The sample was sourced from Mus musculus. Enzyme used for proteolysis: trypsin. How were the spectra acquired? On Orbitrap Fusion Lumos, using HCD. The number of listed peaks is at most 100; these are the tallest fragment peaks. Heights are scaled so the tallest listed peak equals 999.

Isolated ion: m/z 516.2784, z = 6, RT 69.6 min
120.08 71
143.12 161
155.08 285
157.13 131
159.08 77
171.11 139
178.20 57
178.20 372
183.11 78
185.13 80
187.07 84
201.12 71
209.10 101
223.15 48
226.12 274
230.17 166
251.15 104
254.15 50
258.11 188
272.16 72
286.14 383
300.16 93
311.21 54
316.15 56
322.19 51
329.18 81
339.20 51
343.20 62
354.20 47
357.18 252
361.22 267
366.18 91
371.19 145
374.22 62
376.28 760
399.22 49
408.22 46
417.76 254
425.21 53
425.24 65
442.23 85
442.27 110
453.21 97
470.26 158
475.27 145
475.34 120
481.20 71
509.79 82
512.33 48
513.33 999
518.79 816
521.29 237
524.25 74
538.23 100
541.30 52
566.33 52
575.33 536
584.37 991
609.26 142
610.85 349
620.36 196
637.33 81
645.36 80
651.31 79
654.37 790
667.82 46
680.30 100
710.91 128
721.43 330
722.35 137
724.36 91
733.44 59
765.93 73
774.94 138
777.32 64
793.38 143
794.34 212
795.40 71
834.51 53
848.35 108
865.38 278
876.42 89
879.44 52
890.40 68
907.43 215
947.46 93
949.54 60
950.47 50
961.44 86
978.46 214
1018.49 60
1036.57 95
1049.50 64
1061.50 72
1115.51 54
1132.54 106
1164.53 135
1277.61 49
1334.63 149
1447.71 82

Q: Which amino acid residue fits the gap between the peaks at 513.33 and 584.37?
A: The gap comes to 71.04. The residue that fits is alanine (A), residue mass 71.04.

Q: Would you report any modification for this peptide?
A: Yes (a TMT 6/10/11-plex tag on K29).

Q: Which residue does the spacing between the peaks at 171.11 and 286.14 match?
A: Measured gap 115.03 versus residue mass 115.03: a match to aspartate (D).

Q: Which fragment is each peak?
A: y1 +K(tmt) = 376.28 | y2 +H = 513.33 | y3 +A = 584.37 | y4 +H = 721.43 | y4^2 = 361.22 | y5 +L = 834.51 | y5^2 = 417.76 | y6 +D = 949.54 | y6^2 = 475.27 | y7 +S = 1036.57 | y7^2 = 518.79 | y8^2 +L = 575.33 | y9^2 +A = 610.85 | y10^2 +S = 654.37 | y11^2 +L = 710.91 | y13^2 +GA = 774.94 | b2 +VA = 171.11 | b3 +D = 286.14 | b4 +A = 357.18 | b5 +L = 470.26 | b6 +A = 541.30 | b14 = 1334.63 | b14^2 = 667.82 | b15 +L = 1447.71 | b15^2 = 724.36 | y7-H2O^2 = 509.79 | y8-H2O^2 = 566.33 | y10-H2O^2 = 645.36 | y13-H2O^2 = 765.93 | b7-H2O = 637.33 | a2 = 143.12 | a4 = 329.18 | a5 = 442.27 | internal-PG = 155.08 | internal-AL-CO = 157.13 | internal-SA = 159.08 | internal-LS-H2O = 183.11 | internal-AL = 185.13 | internal-AD = 187.07 | internal-LS = 201.12 | internal-HA = 209.10 | internal-HL-CO = 223.15 | internal-PGA = 226.12 | internal-HL = 251.15 | internal-ALS-H2O = 254.15 | internal-ADA = 258.11 | internal-ALS = 272.16 | internal-DAL = 300.16 | internal-LSD = 316.15 | internal-LHA = 322.19 | internal-LPGA = 339.20 | internal-ALSA = 343.20 | internal-HLD = 366.18 | internal-ADAL = 371.19 | internal-SDLH = 453.21 | internal-HLDD = 481.20 | intact tag = 230.17

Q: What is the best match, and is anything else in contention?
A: VADALANAAGHLDDLPGALSALSDLHAHK(tmt)
Conf.: 99%